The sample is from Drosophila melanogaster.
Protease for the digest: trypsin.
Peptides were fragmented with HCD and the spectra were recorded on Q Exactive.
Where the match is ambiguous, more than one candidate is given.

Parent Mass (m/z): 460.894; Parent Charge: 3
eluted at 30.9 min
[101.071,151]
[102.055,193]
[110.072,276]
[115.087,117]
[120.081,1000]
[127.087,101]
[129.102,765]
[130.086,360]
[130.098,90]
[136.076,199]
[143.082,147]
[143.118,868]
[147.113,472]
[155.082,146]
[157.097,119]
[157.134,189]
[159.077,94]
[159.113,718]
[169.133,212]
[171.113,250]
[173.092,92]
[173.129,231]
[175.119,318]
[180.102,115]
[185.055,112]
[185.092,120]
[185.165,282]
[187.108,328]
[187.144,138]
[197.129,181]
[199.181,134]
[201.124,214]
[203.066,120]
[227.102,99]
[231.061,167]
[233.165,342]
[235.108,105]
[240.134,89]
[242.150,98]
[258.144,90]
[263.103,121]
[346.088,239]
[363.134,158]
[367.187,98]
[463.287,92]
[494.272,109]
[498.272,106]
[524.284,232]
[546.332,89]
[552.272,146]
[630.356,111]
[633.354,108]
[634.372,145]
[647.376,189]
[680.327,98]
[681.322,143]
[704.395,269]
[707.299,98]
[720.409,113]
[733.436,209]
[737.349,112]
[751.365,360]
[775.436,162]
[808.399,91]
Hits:
  LFDDDAGPSTSKK [0.90]
Molecular formula: C59H93N15O23
Monoisotopic mass: 1379.6569 Da
Share of listed intensity explained: 30%
Bond coverage: 5 of 12
Protein: Bifunctional lysine-specific demethylase and histidyl-hydroxylase NO66 (NO66, Q7K4H4)
Protein's organism: Drosophila melanogaster
Observed mass: 1379.660 Da
Residues whose order the peaks leave open: L1-D5, P8-S9, T10-K12
What each peak is:
147.113: y1
463.287: y4
647.376: y6
704.395: y7
775.436: y8
129.102: y1-H2O
130.086: y1-NH3
630.356: y6-NH3
233.165: a2
346.088: internal DDD
120.081: immonium F